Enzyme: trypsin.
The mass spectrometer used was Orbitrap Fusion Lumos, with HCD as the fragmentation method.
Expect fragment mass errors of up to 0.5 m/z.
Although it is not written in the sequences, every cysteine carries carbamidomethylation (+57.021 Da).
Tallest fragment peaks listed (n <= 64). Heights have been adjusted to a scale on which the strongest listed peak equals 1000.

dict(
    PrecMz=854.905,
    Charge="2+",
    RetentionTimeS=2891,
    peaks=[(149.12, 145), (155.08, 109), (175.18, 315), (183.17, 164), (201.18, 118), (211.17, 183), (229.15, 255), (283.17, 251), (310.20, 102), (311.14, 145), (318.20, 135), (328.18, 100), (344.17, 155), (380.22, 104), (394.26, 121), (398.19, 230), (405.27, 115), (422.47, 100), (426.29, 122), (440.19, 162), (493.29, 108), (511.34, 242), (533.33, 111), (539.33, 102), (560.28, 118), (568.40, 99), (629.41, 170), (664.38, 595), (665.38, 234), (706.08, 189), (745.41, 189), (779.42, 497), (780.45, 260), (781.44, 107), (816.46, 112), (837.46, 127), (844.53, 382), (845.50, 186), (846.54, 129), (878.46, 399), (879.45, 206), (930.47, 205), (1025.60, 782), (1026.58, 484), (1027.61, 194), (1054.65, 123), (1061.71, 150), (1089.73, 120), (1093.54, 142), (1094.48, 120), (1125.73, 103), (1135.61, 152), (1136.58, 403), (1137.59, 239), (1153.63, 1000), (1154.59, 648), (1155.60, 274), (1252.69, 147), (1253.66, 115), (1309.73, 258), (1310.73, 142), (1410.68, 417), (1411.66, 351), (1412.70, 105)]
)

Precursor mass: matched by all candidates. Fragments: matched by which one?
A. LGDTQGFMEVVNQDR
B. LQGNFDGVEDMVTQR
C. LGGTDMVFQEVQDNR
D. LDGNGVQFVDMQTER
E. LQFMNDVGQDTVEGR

(D)

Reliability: 99%
Explained peaks:
* 1153.63 = y9
* 1025.60 = y8
* 1154.59 = y9 M+1
* 664.38 = y5
* 779.42 = y6
* 1026.58 = y8 M+1
* 1136.58 = y9-NH3
* 878.46 = y7
* 175.18 = y1
* 780.45 = y6 M+1
* 1309.73 = y11
* 229.15 = b2
* 1137.59 = y9-NH3 M+1
* 665.38 = y5 M+1
* 879.45 = y7 M+1
* 930.47 = b9
* 211.17 = b2-H2O
* 440.19 = b5-NH3
* 1135.61 = y9-H2O
* 1252.69 = y10
* 1310.73 = y11 M+1
* 201.18 = a2
* 405.27 = y3
* 1253.66 = y10 M+1
* 533.33 = y4
* 539.33 = b6-NH3